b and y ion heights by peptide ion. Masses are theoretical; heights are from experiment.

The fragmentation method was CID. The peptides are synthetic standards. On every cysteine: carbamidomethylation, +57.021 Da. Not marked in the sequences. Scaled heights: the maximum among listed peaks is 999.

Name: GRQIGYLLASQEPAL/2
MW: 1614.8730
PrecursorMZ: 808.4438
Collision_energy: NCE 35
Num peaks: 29
300.192 410 y3
342.188 34 b3
429.234 82 y4
451.266 13 b8(2+)
455.272 96 b4
512.294 47 b5
530.301 32 b10(2+)
557.293 61 y5
594.330 33 b11(2+)
644.325 264 y6
658.852 92 b12(2+)
675.357 280 b6
707.378 66 b13(2+)
715.362 347 y7
742.896 577 b14(2+)
779.933 107 y14(2+)
788.441 342 b7
828.446 167 y8
901.525 603 b8
941.530 171 y9
972.562 738 b9
1059.595 178 b10
1104.594 48 y10
1161.615 117 y11
1187.653 248 b11
1274.699 30 y12
1316.696 999 b12
1402.758 21 y13
1484.786 4 b14

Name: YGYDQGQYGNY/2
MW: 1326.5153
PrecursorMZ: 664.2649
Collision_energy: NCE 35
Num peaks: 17
221.092 21 b2
296.124 160 y2
353.146 233 y3
384.155 77 b3
499.182 450 b4
516.209 999 y4
627.241 698 b5
644.267 105 y5
684.262 161 b6
701.289 664 y6
812.321 957 b7
829.348 234 y7
944.374 109 y8
975.384 601 b8
1032.406 198 b9
1146.449 537 b10
1164.459 7 y10

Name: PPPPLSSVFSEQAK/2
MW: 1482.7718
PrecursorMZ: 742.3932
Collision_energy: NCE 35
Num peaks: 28
218.150 3 y2
292.166 1 b3
346.208 10 y3
389.218 2 b4
448.230 2 y8(2+)
475.251 7 y4
502.302 6 b5
548.288 8 y10(2+)
562.283 16 y5
589.334 9 b6
596.814 46 y11(2+)
645.340 999 y12(2+)
676.366 12 b7
693.867 435 y13(2+)
709.352 49 y6
775.435 13 b8
808.420 10 y7
895.452 15 y8
922.503 21 b9
982.484 30 y9
1009.535 12 b10
1095.568 12 y10
1138.578 14 b11
1192.621 48 y11
1266.636 8 b12
1289.674 123 y12
1337.674 19 b13
1386.726 7 y13

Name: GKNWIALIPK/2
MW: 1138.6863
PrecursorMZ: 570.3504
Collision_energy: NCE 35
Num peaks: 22
186.124 193 b2
244.166 655 y2
271.189 7 y5(2+)
300.167 74 b3
300.169 74 b5(2+)
335.687 1 b6(2+)
357.250 191 y3
420.771 2 y7(2+)
448.771 4 b8(2+)
470.334 121 y4
477.792 11 y8(2+)
486.246 101 b4
497.298 5 b9(2+)
541.371 371 y5
599.330 130 b5
654.455 398 y6
670.367 69 b6
783.451 227 b7
840.534 442 y7
896.535 999 b8
954.577 874 y8
993.588 16 b9

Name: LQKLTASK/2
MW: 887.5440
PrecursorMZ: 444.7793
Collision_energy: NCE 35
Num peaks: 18
147.113 151 y1
234.145 255 y2
242.150 418 b2
242.168 418 b4(2+)
260.160 191 y5(2+)
305.182 43 y3
324.208 72 y6(2+)
328.211 27 b6(2+)
370.245 96 b3
388.237 470 y7(2+)
406.230 213 y4
483.329 113 b4
519.314 465 y5
584.377 19 b5
647.409 999 y6
655.414 157 b6
742.446 247 b7
775.467 220 y7

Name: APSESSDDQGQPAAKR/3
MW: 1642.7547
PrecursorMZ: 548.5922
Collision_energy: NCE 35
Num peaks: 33
169.097 34 b2
175.119 23 y1
223.148 6 y4(2+)
256.129 25 b3
271.674 78 y5(2+)
303.214 5 y2
364.214 17 y7(2+)
374.251 26 y3
385.172 56 b4
428.243 141 y8(2+)
445.288 37 y4
472.204 39 b5
485.757 98 y9(2+)
542.341 642 y5
543.270 76 y10(2+)
559.236 13 b6
586.786 109 y11(2+)
630.302 447 y12(2+)
670.399 27 y6
674.263 40 b7
694.824 141 y13(2+)
727.421 40 y7
735.329 21 b15(2+)
738.340 999 y14(2+)
786.866 82 y15(2+)
789.290 100 b8
855.480 22 y8
917.348 46 b9
970.506 3 y9
974.370 21 b10
1085.533 8 y10
1102.428 28 b11
1341.555 1 b14

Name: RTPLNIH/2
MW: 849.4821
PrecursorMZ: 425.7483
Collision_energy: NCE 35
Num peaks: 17
156.077 490 y1
234.650 9 b4(2+)
248.648 1 y4(2+)
258.156 24 b2
269.161 79 y2
291.672 11 b5(2+)
297.174 7 y5(2+)
347.698 2 y6(2+)
348.214 9 b6(2+)
355.209 4 b3
383.204 29 y3
468.293 48 b4
496.288 6 y4
582.336 269 b5
593.341 50 y5
694.388 31 y6
695.420 999 b6